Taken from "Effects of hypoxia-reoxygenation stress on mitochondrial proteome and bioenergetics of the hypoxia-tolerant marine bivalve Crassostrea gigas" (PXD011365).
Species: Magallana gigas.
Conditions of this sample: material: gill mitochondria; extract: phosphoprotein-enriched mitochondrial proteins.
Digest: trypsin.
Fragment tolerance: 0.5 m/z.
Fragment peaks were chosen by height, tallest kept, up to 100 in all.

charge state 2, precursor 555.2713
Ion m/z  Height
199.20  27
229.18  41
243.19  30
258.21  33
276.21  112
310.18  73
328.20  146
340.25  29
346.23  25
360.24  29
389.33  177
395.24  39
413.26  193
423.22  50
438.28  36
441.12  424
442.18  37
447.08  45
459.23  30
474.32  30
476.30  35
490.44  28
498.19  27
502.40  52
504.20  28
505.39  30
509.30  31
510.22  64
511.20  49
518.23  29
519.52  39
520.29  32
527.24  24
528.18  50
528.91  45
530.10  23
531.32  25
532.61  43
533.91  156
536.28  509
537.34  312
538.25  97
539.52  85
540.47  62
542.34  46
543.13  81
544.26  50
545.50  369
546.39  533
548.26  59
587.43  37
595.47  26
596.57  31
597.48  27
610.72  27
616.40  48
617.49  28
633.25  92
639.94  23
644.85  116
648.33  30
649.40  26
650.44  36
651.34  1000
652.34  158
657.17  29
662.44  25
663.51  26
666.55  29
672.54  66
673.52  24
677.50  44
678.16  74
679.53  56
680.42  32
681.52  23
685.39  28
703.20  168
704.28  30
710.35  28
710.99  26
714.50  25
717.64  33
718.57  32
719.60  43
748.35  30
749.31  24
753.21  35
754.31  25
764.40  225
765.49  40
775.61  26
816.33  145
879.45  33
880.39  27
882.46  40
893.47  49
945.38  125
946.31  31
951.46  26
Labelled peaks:
  276.21 y(2) +EK
  389.33 y(3) +L
  536.28 y(4) +F
  651.34 y(5) +D
  764.40 y(6) +L
  893.47 y(7) +E
  346.23 b(3) +ESE
  459.23 b(4) +L
  633.25 y(5)-H2O
  328.20 b(3)-H2O
  441.12 b(4)-H2O
  816.33 b(7)-H2O
  945.38 b(8)-H2O
  546.39 p-H2O^2
  442.18 b(4)-H2O isotope
  652.34 y(5) isotope
  765.49 y(6) isotope
  946.31 b(8)-H2O isotope
Proposed peptides: {"ESELDFLEK": "confident"}
Precursor mass error: -0.7 ppm | Explained intensity: 48% | Measured neutral mass: 1108.528 Da | Order not fixed by the main ion series: E1-S2, E8-K9